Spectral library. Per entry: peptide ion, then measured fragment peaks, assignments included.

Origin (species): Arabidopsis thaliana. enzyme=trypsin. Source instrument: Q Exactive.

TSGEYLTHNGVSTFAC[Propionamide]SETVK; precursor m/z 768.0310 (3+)
120.082 (815) (imm F)
129.103 (519) (y1-H2O)
130.088 (129) (y1-NH3)
136.077 (517) (imm Y)
143.082 (213)
147.114 (519) (y1)
159.093 (133)
161.093 (808) (a2)
175.121 (134)
187.073 (135) (int. GE)
187.109 (111) (int. VS)
189.088 (592) (b2)
228.099 (204) (b3-H2O)
239.115 (148) (int. TH)
293.119 (115)
350.138 (148) (int. GEY)
563.307 (184) (y5)
599.370 (117)
646.314 (116)
690.835 (142)
737.355 (619) (y6)
808.392 (999) (y7)
810.409 (138)
826.390 (232) (y15^2)
937.452 (127) (y8-H2O)
955.459 (560) (y8)
1056.509 (180) (y9)
1057.500 (193) (y19^2)
1060.477 (145) (b10)
1143.540 (750) (y10)
1159.562 (136)
1413.675 (171) (y13)
Confidence: 90%

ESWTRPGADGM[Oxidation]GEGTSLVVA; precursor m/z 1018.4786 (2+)
159.092 (237) (imm W)
171.077 (49)
171.150 (143) (int. VV-CO)
185.166 (88)
189.125 (165) (y2)
199.146 (212) (int. VV)
201.124 (183) (int. SL)
210.088 (111)
300.193 (51) (int. SLV)
341.146 (90) (int. PGAD)
385.150 (93) (b3-H2O)
486.199 (97) (b4-H2O)
504.210 (53) (b4)
531.271 (95) (int. SWTR)
642.306 (428) (b5-H2O)
660.314 (999) (b5)
695.789 (209) (b13^2)
724.303 (98) (b14^2)
731.273 (145)
752.827 (57)
765.818 (214) (b15-H2O^2)
774.830 (207) (b15^2)
778.335 (54)
786.343 (95)
786.836 (105)
788.299 (106)
791.330 (203)
800.331 (370)
809.338 (562) (b16-H2O^2)
818.340 (160) (b16^2)
818.839 (188) (b16^2 M+1)
834.376 (108)
842.881 (112)
843.377 (153)
856.868 (105)
857.380 (55)
865.884 (315) (b17-H2O^2)
867.405 (84) (b8-H2O)
871.334 (140)
874.887 (274) (b17^2)
885.422 (149) (b8)
892.415 (84)
915.407 (52) (b18-H2O^2)
915.916 (115) (b18-NH3^2)
924.417 (139) (b18^2)
940.349 (135)
958.366 (127)
982.448 (77) (b9-H2O)
1000.447 (241) (b9)
1071.444 (55)
1186.497 (94) (b11-H2O)
1188.520 (91)
1204.517 (187) (b11)
1205.502 (97)
1261.515 (137) (b12)
1326.564 (114)
1372.560 (108) (b13-H2O)
1390.572 (202) (b13)
1447.584 (119) (b14)
1548.644 (50) (b15)
1617.644 (113) (b16-H2O)
1635.701 (51) (b16)
1748.757 (56) (b17)
1749.742 (100)
Confidence: 99%